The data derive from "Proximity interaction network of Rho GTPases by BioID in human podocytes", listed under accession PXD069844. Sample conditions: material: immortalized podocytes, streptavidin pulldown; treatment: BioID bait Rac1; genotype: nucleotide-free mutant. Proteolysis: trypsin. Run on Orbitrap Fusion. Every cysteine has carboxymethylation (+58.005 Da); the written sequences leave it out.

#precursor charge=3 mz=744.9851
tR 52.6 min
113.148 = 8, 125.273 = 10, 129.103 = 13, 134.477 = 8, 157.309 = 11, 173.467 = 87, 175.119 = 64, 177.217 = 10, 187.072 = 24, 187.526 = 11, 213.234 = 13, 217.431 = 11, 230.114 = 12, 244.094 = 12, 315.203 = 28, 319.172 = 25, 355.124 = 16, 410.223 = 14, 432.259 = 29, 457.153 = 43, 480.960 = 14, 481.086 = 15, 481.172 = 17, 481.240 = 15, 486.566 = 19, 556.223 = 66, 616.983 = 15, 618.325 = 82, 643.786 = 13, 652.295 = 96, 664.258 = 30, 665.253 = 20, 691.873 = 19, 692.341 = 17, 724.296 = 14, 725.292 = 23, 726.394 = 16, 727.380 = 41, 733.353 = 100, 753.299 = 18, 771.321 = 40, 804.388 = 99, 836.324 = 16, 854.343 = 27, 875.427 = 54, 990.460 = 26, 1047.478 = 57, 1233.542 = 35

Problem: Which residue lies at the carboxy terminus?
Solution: Arginine (R)

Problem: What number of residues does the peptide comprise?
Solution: Number of residues: 22.

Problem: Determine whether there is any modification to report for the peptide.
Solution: Modifications to report: none.

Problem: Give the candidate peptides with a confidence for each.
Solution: SCHAVSQTQGEGDAADGEIGSR
Confidence: 0.99
Alternatives: -

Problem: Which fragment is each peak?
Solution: 733.353: y7, 804.388: y8, 618.325: y6, 556.223: b5, 175.119: y1, 1047.478: y11, 875.427: y9, 457.153: b4, 771.321: b7, 1233.542: y13, 432.259: y4, 990.460: y10, 319.172: y3, 187.072: int(GE), 753.299: b7-H2O, 244.094: int(GEG), 230.114: int(QT)